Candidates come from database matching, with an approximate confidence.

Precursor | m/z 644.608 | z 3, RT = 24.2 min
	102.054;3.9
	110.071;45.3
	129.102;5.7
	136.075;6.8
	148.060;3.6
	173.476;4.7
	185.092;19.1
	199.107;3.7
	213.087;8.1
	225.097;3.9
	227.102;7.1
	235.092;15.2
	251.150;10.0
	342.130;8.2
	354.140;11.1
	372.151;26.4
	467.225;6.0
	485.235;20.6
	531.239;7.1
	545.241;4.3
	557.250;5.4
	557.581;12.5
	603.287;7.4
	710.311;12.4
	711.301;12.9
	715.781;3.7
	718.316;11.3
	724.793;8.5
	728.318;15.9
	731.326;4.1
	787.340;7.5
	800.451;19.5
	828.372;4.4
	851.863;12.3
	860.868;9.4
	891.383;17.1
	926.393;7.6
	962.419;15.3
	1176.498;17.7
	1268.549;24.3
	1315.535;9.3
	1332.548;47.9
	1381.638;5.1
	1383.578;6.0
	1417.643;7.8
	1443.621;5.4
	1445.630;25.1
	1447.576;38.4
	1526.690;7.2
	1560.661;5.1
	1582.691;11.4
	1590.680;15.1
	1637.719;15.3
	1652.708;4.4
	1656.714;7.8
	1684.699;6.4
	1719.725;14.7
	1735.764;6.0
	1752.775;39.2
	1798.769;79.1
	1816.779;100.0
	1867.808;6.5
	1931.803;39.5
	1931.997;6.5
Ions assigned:
* 102.054 = imm. E
* 110.071 = imm. H
* 136.075 = imm. Y
* 148.060 = y1
* 185.092 = a2
* 199.107 = internal-PE-CO
* 213.087 = b2
* 225.097 = internal-HS
* 227.102 = internal-PE
* 235.092 = y2
* 251.150 = internal-LH
* 342.130 = b3
* 354.140 = y3-H2O
* 372.151 = y3
* 467.225 = y4-H2O
* 485.235 = y4
* 710.311 = y6-H2O
* 715.781 = b12-NH3²⁺
* 718.316 = b6-H2O
* 728.318 = y6
* 731.326 = y12²⁺
* 891.383 = y7
* 962.419 = y8
* 1268.549 = b11-CH4SO
* 1315.535 = b11-NH3
* 1332.548 = b11
* 1383.578 = b12-CH4SO
* 1443.621 = y12-H2O
* 1447.576 = b12
* 1526.690 = y13-CH4SO
* 1560.661 = b13
* 1590.680 = y13
* 1719.725 = y14
* 1752.775 = y15-CH4SO
* 1798.769 = y15-H2O
* 1816.779 = y15
* 1931.803 = parent
Candidate: DPEEKHSM[Oxidation]AYQDLHSE [0.99]
Calculated mass: 1930.8003 Da
Cleavages seen: 12 of 15
Source protein: Mucin-13 (MUC13, Q9H3R2)
Protein positions: 229-244
Taxon: Homo sapiens
Observed mass: 1930.802 Da

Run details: The origin of the sample is Homo sapiens. Sample conditions: material: B lymphoblastoid cells (EBV-transformed), HLA-DQ8 immunopurified peptides; extract: anti-HLA-DQ immunoaffinity, acid elution. Keep in mind that nobody digested this sample with a protease before measuring it. The peptides were measured on Orbitrap Fusion.